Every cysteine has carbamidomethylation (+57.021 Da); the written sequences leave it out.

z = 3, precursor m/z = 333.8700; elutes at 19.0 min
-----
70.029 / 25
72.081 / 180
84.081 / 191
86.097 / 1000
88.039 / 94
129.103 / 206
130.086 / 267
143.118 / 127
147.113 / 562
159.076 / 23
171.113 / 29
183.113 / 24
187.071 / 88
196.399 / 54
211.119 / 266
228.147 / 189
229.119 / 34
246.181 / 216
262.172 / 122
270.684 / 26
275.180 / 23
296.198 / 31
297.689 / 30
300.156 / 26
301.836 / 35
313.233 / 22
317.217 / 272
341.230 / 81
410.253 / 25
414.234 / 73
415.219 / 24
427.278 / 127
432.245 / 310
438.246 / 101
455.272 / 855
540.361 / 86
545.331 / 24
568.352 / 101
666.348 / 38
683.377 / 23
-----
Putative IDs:
1. ARLNLDAVK | 99%
Modifications: none
Precursor mass error: +0.9 ppm
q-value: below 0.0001
Organism: Sordaria macrospora
Precursor neutral mass: 998.588 Da
Order not fixed by the main ion series: A1-R2
Labelled peaks: 72.081 Imm-V, 84.081 Imm-K-NH3, 86.097 Imm-L/I, 88.039 Imm-D, 129.103 y1-H2O, 130.086 y1-NH3, 143.118 internal AV-CO, 147.113 y1, 159.076 internal DA-CO, 171.113 internal AV, 187.071 internal DA, 211.119 b2-NH3, 228.147 b2, 229.119 internal LD, 246.181 y2, 300.156 internal LDA, 313.233 a3, 317.217 y3, 341.230 b3, 414.234 y4-H2O, 415.219 y4-NH3, 427.278 a4, 432.245 y4, 438.246 b4-NH3, 455.272 b4, 540.361 a5, 545.331 y5, 568.352 b5, 666.348 b6-NH3, 683.377 b6

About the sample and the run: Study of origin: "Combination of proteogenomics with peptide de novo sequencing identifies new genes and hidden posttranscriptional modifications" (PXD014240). Sample source (organism): Sordaria macrospora. Sample conditions: strain: R19027 (wild type); genotype: wild type; genome: PRJNA391581; material: mycelium; time: 7 days; medium: BMM liquid medium; method: trypsin digestion, pH 8. The peptides result from digestion with trypsin.